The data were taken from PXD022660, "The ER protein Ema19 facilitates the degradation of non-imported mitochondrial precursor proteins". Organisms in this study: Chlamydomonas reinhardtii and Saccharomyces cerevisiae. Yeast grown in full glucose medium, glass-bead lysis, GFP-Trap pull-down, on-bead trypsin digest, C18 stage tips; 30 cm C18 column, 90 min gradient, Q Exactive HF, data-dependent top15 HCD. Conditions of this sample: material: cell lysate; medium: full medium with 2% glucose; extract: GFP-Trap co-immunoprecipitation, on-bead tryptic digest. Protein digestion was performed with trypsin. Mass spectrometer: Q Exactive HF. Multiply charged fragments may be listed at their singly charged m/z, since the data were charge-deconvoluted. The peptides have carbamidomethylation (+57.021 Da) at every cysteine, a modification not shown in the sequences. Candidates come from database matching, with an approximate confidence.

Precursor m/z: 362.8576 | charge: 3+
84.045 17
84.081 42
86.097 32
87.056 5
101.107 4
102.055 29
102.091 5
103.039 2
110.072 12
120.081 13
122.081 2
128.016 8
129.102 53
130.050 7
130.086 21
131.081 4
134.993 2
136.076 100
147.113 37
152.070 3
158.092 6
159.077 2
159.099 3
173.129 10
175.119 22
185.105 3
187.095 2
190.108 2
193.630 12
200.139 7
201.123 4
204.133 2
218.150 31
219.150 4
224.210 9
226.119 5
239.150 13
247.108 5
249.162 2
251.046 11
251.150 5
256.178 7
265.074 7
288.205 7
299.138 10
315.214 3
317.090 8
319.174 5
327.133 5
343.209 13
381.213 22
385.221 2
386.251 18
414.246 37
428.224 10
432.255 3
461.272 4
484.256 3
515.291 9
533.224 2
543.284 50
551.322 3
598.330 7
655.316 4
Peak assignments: y1 (147.113), y2 (218.150), y3 (381.213), b2 (256.178), b3 (343.209), b4 (414.246), b5 (543.284), y1-H2O (129.102), y1-NH3 (130.086), y2-H2O (200.139), y2-NH3 (201.123), b2-NH3 (239.150), b2-NH3++ (120.081), a3 (315.214), a4 (386.251), a5 (515.291), internal SA-CO (131.081), internal SA (159.077), internal YY-CO (299.138), internal YY (327.133), immonium E-H2O (84.045), immonium K-NH3 (84.081), immonium K (101.107), immonium E (102.055), immonium Y (136.076)
Candidate: VRSAEYYAK (99%)
Mass error: +0.4 ppm
Matched intensity: 69%
From protein: Large ribosomal subunit protein uL13B (RPL16B, P26785)
Precursor neutral mass: 1085.551 Da